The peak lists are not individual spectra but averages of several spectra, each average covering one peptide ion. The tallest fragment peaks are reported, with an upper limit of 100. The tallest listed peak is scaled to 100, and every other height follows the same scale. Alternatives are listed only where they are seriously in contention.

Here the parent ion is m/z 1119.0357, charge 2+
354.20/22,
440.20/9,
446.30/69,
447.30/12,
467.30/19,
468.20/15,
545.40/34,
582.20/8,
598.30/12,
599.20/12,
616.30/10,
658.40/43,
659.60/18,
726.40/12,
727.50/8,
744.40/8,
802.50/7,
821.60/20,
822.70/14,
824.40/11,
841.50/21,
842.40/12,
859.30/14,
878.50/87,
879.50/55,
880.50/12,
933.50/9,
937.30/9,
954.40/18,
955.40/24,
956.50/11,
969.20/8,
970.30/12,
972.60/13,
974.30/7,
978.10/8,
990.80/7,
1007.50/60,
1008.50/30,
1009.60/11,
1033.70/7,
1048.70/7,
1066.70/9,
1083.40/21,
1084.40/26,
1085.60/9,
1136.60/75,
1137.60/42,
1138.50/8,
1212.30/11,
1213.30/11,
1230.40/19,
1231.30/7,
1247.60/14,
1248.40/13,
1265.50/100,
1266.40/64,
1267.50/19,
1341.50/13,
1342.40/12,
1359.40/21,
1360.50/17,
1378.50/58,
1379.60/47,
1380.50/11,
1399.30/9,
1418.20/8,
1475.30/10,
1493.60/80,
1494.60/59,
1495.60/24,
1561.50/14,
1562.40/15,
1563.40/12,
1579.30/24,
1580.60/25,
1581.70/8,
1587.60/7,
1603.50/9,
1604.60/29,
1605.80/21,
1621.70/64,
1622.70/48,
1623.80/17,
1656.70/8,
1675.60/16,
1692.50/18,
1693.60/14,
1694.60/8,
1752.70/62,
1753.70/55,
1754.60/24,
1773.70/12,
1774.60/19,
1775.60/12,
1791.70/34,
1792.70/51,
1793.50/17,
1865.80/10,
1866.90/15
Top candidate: EGNALMQDLEEEGYLVGLEK [0.99]
Modifications: none
Monoisotopic mass: 2236.0569 Da
Share of listed intensity explained: 77%
Fragment annotation: y11 (1265.50), y8 (878.50), y13 (1493.60), y10 (1136.60), y4 (446.30), y11 M+1 (1266.40), y14 (1621.70), y15 (1752.70), y9 (1007.50), y13 M+1 (1494.60), y12 (1378.50), y8 M+1 (879.50), y15 M+1 (1753.70), y14 M+1 (1622.70), y12 M+1 (1379.60), y6 (658.40), y10 M+1 (1137.60), y5 (545.40), b16 (1791.70), y9 M+1 (1008.50), y14-NH3 (1604.60), b10-NH3 (1084.40), b9-NH3 (955.40), b4-H2O (354.20), b10-H2O (1083.40), b12 (1359.40), y7 (821.60), b5-H2O (467.30), b16-NH3 (1774.60), b11 (1230.40), y6 M+1 (659.60), b15 (1692.50), b9-H2O (954.40), b12 M+1 (1360.50), b15-NH3 (1675.60), b14-H2O M+1 (1562.40), b14-H2O (1561.50), y11-H2O (1247.60), b8 (859.30), b15 M+1 (1693.60), b9 (972.60), y11-H2O M+1 (1248.40), b12-H2O (1341.50), b16-H2O (1773.70), b6-NH3 (599.20), y4 M+1 (447.30), b12-H2O M+1 (1342.40), b6-H2O (598.30), b16-NH3 M+1 (1775.60), b7-H2O (726.40), b11-H2O (1212.30), b9-NH3 M+1 (956.50), b11-H2O M+1 (1213.30), b6 (616.30), y16 (1865.80), b10-NH3 M+1 (1085.60), y16++ (933.50), y17++ (969.20), b7 (744.40), b11 M+1 (1231.30), y14-H2O++ (802.50)

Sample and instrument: Organism of origin: Escherichia coli. Fragmentation technique: CID. Low-resolution MS/MS; allow 0.5 m/z on fragment masses.